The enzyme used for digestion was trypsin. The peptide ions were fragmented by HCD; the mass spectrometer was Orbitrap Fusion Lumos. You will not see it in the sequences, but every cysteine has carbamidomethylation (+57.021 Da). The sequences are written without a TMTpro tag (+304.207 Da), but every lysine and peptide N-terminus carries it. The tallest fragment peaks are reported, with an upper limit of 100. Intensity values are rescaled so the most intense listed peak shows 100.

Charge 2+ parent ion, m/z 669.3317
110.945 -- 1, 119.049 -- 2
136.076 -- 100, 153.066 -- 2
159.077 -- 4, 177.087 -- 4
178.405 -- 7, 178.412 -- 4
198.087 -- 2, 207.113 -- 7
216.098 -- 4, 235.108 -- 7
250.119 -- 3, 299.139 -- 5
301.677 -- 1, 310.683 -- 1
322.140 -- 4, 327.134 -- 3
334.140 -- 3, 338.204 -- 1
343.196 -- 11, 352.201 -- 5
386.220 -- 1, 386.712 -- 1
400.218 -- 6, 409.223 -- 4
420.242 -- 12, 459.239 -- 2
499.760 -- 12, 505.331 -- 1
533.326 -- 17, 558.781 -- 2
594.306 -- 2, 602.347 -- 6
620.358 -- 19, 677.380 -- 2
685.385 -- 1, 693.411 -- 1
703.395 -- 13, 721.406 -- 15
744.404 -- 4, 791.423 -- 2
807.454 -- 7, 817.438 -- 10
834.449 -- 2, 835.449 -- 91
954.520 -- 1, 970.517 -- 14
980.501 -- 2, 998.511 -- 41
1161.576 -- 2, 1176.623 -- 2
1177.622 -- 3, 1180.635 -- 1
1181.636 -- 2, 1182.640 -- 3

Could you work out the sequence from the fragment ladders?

From precursor m/z 669.3317 and charge 2+, the neutral mass comes to 1336.649 Da.

Series: b; read from: N-terminus; start: a proton (1.007):
b1 420.242: +419.235 = D with the terminal +304.21
b2 533.326: +113.084 = L/I
b3 620.358: +87.032 = S
b4 721.406: +101.048 = T
b5 835.449: +114.043 = N
b6 998.511: +163.062 = Y
b7 1161.576: +163.065 = Y
How far from the last b ion to MH+ minus water? 158.07 = maybe A + S, or G + T; order not shown

Together the steps give DLSTNYY[158.07], with each open stretch written as its mass. Leu and Ile weigh the same, so both are written L.

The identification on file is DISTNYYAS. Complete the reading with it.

158.07 = AS (calculated 158.069)
Peptide mass: 1336.647 Da (calculated).

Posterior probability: 99%
Assignments: y2 at 177.09 | b1 at 420.24 | b2 at 533.33 | b3 at 620.36 | b4 at 721.41 | b5 at 835.45 | b6 at 998.51 | b7 at 1161.58 | y2-H2O at 159.08 | y3-H2O at 322.14 | b3-H2O at 602.35 | b4-H2O at 703.40 | b5-H2O at 817.44 | b6-H2O at 980.50 | a2 at 505.33 | a4 at 693.41 | a5 at 807.45 | a6 at 970.52 | TN-H2O internal at 198.09 | YA-CO internal at 207.11 | TN internal at 216.10 | YA internal at 235.11 | YY-CO internal at 299.14 | YY internal at 327.13 | immonium Y at 136.08